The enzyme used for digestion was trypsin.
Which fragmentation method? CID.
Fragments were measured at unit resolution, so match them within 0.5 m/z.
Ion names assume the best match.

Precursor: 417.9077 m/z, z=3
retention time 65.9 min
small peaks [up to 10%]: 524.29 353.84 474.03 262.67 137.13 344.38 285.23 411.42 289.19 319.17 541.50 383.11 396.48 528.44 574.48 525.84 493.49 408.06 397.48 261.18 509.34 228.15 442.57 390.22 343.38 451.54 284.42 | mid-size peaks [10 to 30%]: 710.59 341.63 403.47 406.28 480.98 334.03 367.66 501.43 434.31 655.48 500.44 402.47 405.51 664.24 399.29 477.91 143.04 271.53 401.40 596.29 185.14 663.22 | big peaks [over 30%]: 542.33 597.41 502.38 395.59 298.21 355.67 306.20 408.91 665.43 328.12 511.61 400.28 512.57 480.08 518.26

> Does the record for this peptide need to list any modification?
Yes, it carries a heavy SILAC label on K1 and a heavy SILAC label on R10.

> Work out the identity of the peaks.
542.33 y(4) | 597.41 b(5) | 298.21 y(2) | 355.67 b(6)^2 | 328.12 y(5)^2 | 710.59 b(6) | 434.31 b(4) | 655.48 y(5) | 477.91 b(8)^2 | 185.14 y(1) | 524.29 y(4)-18 | 411.42 b(7)-18^2

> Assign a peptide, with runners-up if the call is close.
1. K(+8)PSLYLEDLR(+10), secure, 98%

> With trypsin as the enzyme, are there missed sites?
Count: 0.

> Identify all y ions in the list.
y1, y2, y4 and y5.

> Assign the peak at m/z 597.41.
The peak at m/z 597.41 is the ion b(5), which here means the first 5 residues (KPSLY), charge 1+.

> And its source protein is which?
Uncharacterized protein (NWMN_2405, A0A0H3KAI5), residues 6 to 15.